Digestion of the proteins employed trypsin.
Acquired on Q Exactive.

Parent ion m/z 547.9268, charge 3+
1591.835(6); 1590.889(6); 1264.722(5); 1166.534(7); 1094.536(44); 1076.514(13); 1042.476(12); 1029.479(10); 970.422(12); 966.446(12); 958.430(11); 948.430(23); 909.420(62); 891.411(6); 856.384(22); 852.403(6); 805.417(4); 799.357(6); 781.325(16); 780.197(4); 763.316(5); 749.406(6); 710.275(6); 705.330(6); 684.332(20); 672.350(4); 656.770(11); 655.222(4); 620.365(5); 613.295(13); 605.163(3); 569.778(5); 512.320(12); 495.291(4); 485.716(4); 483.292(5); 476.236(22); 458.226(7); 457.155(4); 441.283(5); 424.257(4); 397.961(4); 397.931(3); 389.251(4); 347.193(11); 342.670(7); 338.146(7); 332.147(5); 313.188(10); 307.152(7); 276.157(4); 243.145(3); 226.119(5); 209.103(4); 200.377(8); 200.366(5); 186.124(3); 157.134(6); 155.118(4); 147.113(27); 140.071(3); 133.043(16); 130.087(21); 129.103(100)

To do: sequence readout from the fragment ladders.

Precursor record: m/z 547.9268 | charge 3+ | neutral mass 1640.759 Da.

Beginning at water plus a proton (19.018), read the y ions from the C-terminus:
y1 147.113: +128.095 = K
y2 276.157: +129.044 = E
y3 347.193: +71.036 = A
y4 476.236: +129.043 = E
y5 613.295: +137.059 = H
y6 684.332: +71.037 = A
y7 799.357: +115.025 = D
y8 856.384: +57.027 = G
y9 970.422: +114.038 = N
Subtracting the last y ion from MH+: 671.34 = residues left unassigned

Reading the b ions from the N-terminus, with a proton (1.007) as the start:
b 441.283: +440.276 = residues left unassigned
b 512.320: +71.037 = A
b 672.350: +160.030 = C(+57.02)
b 1029.479: +357.129 = residues left unassigned
b 1166.534: +137.055 = H

Together the steps give {440.276}AC(+57.02)NGDAHEAEK, with each open stretch written as its mass.

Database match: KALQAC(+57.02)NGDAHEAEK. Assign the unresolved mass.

Gap 440.276 -> KALQ (440.275)
Whole peptide: calculated 1640.758 Da, measured 1640.759.

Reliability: 0.99
Fragment annotation:
| m/z | ion |
|---|---|
| 129.103 | y1-H2O |
| 130.087 | y1-NH3 |
| 133.043 | immonium C(cam) |
| 147.113 | y1 |
| 276.157 | y2 |
| 307.152 | y5^2 |
| 313.188 | internal ALQ |
| 338.146 | internal AHE |
| 342.670 | y6^2 |
| 347.193 | y3 |
| 424.257 | b4-NH3 |
| 441.283 | b4 |
| 458.226 | y4-H2O |
| 476.236 | y4 |
| 485.716 | y9^2 |
| 495.291 | b5-NH3 |
| 512.320 | b5 |
| 613.295 | y5 |
| 656.770 | y12-NH3^2 |
| 672.350 | b6 |
| 684.332 | y6 |
| 799.357 | y7 |
| 856.384 | y8 |
| 970.422 | y9 |
| 1029.479 | b10 |
| 1166.534 | b11 |